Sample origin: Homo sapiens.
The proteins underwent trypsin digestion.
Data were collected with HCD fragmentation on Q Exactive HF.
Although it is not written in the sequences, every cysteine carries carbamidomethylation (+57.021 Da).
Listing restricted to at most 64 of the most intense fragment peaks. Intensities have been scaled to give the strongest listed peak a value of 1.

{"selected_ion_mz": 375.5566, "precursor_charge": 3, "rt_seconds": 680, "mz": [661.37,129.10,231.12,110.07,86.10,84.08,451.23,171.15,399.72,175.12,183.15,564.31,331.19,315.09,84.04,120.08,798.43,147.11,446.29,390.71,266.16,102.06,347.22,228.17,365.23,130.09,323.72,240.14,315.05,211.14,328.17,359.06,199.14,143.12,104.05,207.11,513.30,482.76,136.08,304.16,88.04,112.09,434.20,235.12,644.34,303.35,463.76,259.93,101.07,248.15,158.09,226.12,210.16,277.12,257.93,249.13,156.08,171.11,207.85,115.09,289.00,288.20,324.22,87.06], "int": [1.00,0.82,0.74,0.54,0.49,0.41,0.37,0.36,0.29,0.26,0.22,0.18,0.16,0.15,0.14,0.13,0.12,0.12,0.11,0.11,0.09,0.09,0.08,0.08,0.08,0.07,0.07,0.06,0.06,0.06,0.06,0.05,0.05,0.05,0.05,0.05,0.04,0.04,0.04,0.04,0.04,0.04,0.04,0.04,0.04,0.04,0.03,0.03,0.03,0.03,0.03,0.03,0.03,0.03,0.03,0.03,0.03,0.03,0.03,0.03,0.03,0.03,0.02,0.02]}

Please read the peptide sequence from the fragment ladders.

The precursor ion (m/z 375.5566, charge 3+) has a neutral mass of 1123.648 Da.

y ladder (C-terminus first), start = water + proton (19.018):
y1 175.12: +156.10 = R
y2 304.16: +129.04 = E
y3 451.23: +147.07 = F
y4 564.31: +113.08 = L/I
y5 661.37: +97.06 = P
y6 798.43: +137.06 = H
From the last y ion to the intact peptide (MH+): 326.23 = unidentified residues

Reading, N- to C-terminus: <gap 326.23>HPLFER (unresolved stretches are given as masses). Any L could be I.

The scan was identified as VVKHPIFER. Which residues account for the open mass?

326.23: VVK, 326.232 by calculation
Calculated mass 1123.650 Da; observed 1123.648 Da.

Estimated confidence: almost certain
Matched peaks: {"84.04": "imm(E-H2O)", "84.08": "imm(K-NH3)", "86.10": "imm(L/I)", "102.06": "imm(E)", "110.07": "imm(H)", "112.09": "imm(R-NH3)", "120.08": "imm(F)", "158.09": "y1-NH3", "171.15": "a2", "175.12": "y1", "183.15": "internal-PI-CO", "199.14": "b2", "211.14": "internal-PI", "226.12": "y3^2", "228.17": "internal-VK", "235.12": "internal-HP", "266.16": "internal-KH", "277.12": "internal-FE", "304.16": "y2", "331.19": "y5^2", "365.23": "internal-VKH", "390.71": "y6-H2O^2", "399.72": "y6^2", "434.20": "y3-NH3", "446.29": "b4-H2O", "451.23": "y3", "463.76": "y7^2", "513.30": "y8^2", "564.31": "y4", "644.34": "y5-NH3", "661.37": "y5", "798.43": "y6"}